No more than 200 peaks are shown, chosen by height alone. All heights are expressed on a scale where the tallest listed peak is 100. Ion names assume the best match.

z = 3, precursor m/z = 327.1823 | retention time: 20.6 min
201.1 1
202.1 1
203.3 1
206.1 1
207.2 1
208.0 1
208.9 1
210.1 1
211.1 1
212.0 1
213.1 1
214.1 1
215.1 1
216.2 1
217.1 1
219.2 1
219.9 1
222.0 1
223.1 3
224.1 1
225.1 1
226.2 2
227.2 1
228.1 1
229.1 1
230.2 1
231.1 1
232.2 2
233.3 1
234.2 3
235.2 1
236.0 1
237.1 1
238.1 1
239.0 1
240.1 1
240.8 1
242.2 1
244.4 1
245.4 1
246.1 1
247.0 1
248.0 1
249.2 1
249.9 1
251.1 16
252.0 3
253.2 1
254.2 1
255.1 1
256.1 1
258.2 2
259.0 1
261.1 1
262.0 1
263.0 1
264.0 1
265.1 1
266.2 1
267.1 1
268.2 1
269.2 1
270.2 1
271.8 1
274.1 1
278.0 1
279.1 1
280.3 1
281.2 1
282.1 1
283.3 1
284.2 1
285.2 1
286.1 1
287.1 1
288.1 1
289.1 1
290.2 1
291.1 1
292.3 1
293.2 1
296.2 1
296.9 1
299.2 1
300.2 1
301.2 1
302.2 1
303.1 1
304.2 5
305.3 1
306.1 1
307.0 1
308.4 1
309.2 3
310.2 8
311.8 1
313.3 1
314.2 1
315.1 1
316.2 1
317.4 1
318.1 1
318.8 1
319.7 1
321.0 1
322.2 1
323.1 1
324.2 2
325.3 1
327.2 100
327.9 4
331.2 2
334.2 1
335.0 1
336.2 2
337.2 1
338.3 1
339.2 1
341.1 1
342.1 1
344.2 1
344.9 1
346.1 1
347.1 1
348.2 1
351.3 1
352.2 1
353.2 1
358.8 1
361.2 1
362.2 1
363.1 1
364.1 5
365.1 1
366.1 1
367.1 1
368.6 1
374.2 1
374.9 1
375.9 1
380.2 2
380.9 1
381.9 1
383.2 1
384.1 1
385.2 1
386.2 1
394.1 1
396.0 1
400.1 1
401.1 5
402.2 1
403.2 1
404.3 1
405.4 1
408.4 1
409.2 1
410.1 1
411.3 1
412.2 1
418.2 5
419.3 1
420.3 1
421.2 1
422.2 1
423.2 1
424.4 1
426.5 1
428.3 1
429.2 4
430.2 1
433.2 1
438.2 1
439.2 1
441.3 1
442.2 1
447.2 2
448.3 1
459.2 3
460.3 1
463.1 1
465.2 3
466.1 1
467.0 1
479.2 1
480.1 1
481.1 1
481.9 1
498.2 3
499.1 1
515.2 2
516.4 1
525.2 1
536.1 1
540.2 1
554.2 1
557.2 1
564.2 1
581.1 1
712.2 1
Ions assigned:
251.1: b2
364.1: b3
304.2: y2
418.2: y3
498.2: y4-NH3
223.1: a2
465.2: b4
515.2: y4
447.2: b4-H2O
258.2: y4(2+)
336.2: a3
419.3: y3+i
286.1: y2-H2O
365.1: b3+i
499.1: y4-NH3+i
466.1: b4+i
516.4: y4+i
448.3: b4-H2O+i
Putative IDs: {"LHITPNER": "firm"}
PTMs: none; Theoretical neutral mass: 978.5247 Da; Intensity explained: 20%; Bond coverage: 5 of 7; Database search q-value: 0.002; Organism: Bacillus subtilis

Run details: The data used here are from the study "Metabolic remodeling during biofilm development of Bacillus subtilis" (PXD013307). Species: Bacillus subtilis subsp. subtilis NCIB 3610 = ATCC 6051 = DSM 10. Sample details: strain: NCIB 3610; material: pellicle biofilm cells; time: 32 h. For digestion, trypsin was used. The fragments were produced by HCD. Expect fragment mass errors of up to 0.5 m/z.